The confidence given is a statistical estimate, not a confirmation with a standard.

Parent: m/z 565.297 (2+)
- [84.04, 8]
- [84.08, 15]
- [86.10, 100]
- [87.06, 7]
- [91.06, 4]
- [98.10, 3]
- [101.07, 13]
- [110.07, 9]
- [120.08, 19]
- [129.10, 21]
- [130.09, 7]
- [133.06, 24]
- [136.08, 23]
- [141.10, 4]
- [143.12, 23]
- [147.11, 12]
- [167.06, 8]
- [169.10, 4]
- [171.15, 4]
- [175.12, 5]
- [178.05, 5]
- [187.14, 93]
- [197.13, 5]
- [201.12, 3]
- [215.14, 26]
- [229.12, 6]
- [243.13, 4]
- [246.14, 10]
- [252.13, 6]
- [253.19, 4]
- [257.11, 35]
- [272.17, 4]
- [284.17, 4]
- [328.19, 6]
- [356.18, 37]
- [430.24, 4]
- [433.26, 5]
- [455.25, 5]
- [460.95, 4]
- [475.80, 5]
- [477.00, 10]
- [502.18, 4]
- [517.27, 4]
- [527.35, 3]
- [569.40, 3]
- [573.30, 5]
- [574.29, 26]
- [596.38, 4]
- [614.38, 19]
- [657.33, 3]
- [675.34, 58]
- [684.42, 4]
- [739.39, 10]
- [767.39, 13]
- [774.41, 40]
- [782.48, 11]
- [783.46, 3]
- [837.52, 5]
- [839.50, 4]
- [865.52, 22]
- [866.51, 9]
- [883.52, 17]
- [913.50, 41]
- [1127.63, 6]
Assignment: [Formyl]-EVVVTGSSAPR
Probability: 85%
Theoretical neutral mass: 1128.5775 Da | Intensity explained: 27% | Bond coverage: 8 of 10
Labelled peaks: 675.34: y(7) | 774.41: y(8) | 356.18: b(3) | 257.11: b(2) | 574.29: y(6) | 84.04: immonium E-H2O | 229.12: a(2) | 328.19: a(3) | 175.12: y(1) | 455.25: b(4) | 272.17: y(2) | 517.27: y(5) | 430.24: y(4) | 657.33: y(7)-H2O

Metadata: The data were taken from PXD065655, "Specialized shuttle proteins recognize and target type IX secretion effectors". Source organism: Flavobacterium johnsoniae. Conditions of this sample: strain: CJ1827 (streptomycin-resistant derivative of ATCC 17061); material: cell lysate; medium: Casitone Yeast Extract (CYE); extract: anti-GFP co-immunoprecipitation after DSSO cross-linking. Protease used: trypsin. The peptides were measured on Q Exactive Plus. Fragment peaks have been charge-reduced to 1+ wherever their charge could be determined.